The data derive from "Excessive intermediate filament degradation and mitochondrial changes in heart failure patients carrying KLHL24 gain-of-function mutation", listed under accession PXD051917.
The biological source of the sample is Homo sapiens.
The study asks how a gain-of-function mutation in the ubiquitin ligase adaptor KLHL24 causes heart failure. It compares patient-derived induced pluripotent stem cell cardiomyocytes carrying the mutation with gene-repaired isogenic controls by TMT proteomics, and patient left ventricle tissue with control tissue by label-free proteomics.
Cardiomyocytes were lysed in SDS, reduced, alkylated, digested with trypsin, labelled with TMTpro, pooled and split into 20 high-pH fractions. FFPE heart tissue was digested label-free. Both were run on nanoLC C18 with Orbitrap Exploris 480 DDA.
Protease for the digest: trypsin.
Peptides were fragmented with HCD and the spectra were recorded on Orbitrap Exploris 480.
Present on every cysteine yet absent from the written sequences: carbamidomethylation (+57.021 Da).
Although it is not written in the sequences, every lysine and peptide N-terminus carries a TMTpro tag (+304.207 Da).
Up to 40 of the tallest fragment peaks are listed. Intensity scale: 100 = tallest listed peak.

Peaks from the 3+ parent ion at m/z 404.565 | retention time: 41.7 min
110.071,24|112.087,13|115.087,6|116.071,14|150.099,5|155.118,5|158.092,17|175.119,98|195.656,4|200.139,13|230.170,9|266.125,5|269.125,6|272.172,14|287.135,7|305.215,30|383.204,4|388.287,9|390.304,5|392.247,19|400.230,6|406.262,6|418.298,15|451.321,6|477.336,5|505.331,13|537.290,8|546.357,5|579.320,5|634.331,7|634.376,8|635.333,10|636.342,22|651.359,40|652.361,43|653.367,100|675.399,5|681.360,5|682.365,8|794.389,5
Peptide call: IQEHQPR
Match confidence: very high
Mods: only the fixed ones; Molecular formula: C46[13C]7H87N15[15N]2O15; Calculated mass: 1210.6743 Da; Bond coverage: 6 of 6; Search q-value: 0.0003; Observed mass: 1210.673 Da
Peak assignments:
  175.119 y1
  272.172 y2
  400.230 y3
  537.290 y4
  794.389 y6
  418.298 b1
  546.357 b2
  675.399 b3
  158.092 y1-NH3
  383.204 y3-NH3
  390.304 a1
  110.071 Imm-H
  112.087 Imm-R-NH3
  305.215 whole tag